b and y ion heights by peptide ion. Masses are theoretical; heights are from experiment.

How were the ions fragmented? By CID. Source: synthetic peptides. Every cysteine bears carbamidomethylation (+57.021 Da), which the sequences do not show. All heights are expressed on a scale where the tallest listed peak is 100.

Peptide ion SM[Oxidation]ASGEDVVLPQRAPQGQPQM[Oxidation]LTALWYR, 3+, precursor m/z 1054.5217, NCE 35
> 338.182 1 = y2
> 524.262 3 = y3
> 579.208 1 = b6
> 637.346 2 = y4
> 647.834 6 = y10++
> 694.235 3 = b7
> 708.383 2 = y5
> 711.864 1 = y11++
> 729.356 1 = b14++
> 793.303 3 = b8
> 804.404 1 = y13++
> 809.430 3 = y6
> 841.912 1 = b16++
> 852.930 16 = y14++
> 888.448 5 = y15++
> 892.372 9 = b9
> 934.452 12 = b18++
> 966.499 8 = y16++
> 982.978 2 = b19++
> 1005.456 17 = b10
> 1030.528 4 = y17++
> 1047.008 7 = b20++
> 1069.550 2 = y8
> 1079.055 100 = y18++
> 1102.509 1 = b11
> 1120.525 1 = b21++
> 1135.597 42 = y19++
> 1177.067 2 = b22++
> 1185.131 23 = y20++
> 1197.609 2 = y9
> 1227.591 3 = b23++
> 1230.567 2 = b12
> 1234.665 8 = y21++
> 1263.110 3 = b24++
> 1292.179 12 = y22++
> 1294.661 12 = y10
> 1319.652 5 = b25++
> 1356.700 5 = y23++
> 1385.211 2 = y24++
> 1386.668 5 = b13
> 1412.692 1 = b26++
> 1428.727 10 = y25++
> 1457.705 5 = b14
> 1464.245 1 = y26++
> 1479.741 2 = y12
> 1494.223 2 = b27++
> 1867.897 1 = b18

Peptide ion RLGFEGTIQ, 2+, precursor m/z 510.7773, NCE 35
> 147.076 9 = y1
> 260.160 11 = y2
> 270.192 2 = b2
> 327.214 1 = b3
> 361.208 1 = y3
> 381.201 3 = b7++
> 418.230 8 = y4
> 437.743 7 = b8++
> 474.282 7 = b4
> 547.272 4 = y5
> 603.325 9 = b5
> 660.346 3 = b6
> 694.341 2 = y6
> 751.362 1 = y7
> 761.394 22 = b7
> 874.478 100 = b8

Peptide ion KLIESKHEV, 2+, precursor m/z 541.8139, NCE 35
> 242.186 6 = b2
> 242.660 1 = b4++
> 247.129 4 = y2
> 355.270 8 = b3
> 384.188 45 = y3
> 418.753 4 = b7++
> 421.224 5 = y7++
> 477.766 19 = y8++
> 483.274 100 = b8++
> 484.313 10 = b4
> 512.283 4 = y4
> 571.345 6 = b5
> 599.315 18 = y5
> 699.440 49 = b6
> 728.357 23 = y6
> 836.499 6 = b7
> 841.441 44 = y7
> 954.525 30 = y8

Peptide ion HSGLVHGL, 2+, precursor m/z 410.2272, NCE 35
> 132.102 1 = y1
> 189.123 12 = y2
> 225.098 25 = b2
> 316.169 100 = b6++
> 326.182 29 = y3
> 341.698 1 = y7++
> 344.680 77 = b7++
> 395.204 12 = b4
> 425.251 4 = y4
> 494.272 66 = b5
> 538.335 2 = y5
> 595.356 28 = y6
> 631.331 12 = b6
> 682.388 30 = y7
> 688.353 1 = b7

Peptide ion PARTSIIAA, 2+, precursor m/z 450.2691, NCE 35
> 161.092 12 = y2
> 169.097 2 = b2
> 274.176 4 = y3
> 313.685 6 = b6++
> 325.198 1 = b3
> 370.227 44 = b7++
> 387.260 3 = y4
> 401.743 2 = y8++
> 405.745 100 = b8++
> 426.246 2 = b4
> 513.278 2 = b5
> 626.362 18 = b6
> 731.441 3 = y7
> 739.446 34 = b7
> 810.483 4 = b8

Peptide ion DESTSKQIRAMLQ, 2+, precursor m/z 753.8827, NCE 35
> 245.077 5 = b2
> 260.160 7 = y2
> 366.215 1 = y6++
> 388.675 2 = b7++
> 391.201 6 = y3
> 430.245 1 = y7++
> 433.157 1 = b4
> 445.217 5 = b8++
> 462.238 2 = y4
> 494.292 6 = y8++
> 520.189 1 = b5
> 523.267 1 = b9++
> 558.786 17 = b10++
> 588.332 10 = y10++
> 618.339 36 = y5
> 624.306 35 = b11++
> 631.848 21 = y11++
> 648.284 6 = b6
> 680.848 91 = b12++
> 696.369 100 = y12++
> 731.423 59 = y6
> 776.342 2 = b7
> 859.482 1 = y7
> 889.426 6 = b8
> 987.577 4 = y8
> 1045.527 2 = b9
> 1074.609 2 = y9
> 1116.564 12 = b10
> 1175.656 1 = y10
> 1247.605 20 = b11
> 1262.688 4 = y11
> 1360.689 33 = b12

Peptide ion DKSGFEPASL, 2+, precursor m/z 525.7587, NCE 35
> 219.134 18 = y2
> 244.129 10 = b2
> 290.171 2 = y3
> 331.161 3 = b3
> 332.650 2 = b6++
> 381.177 2 = b7++
> 387.224 75 = y4
> 388.183 18 = b4
> 416.695 14 = b8++
> 460.211 48 = b9++
> 468.245 19 = y9++
> 516.266 91 = y5
> 535.251 37 = b5
> 663.335 36 = y6
> 664.294 100 = b6
> 720.356 8 = y7
> 761.346 2 = b7
> 807.388 42 = y8
> 832.384 42 = b8
> 919.416 33 = b9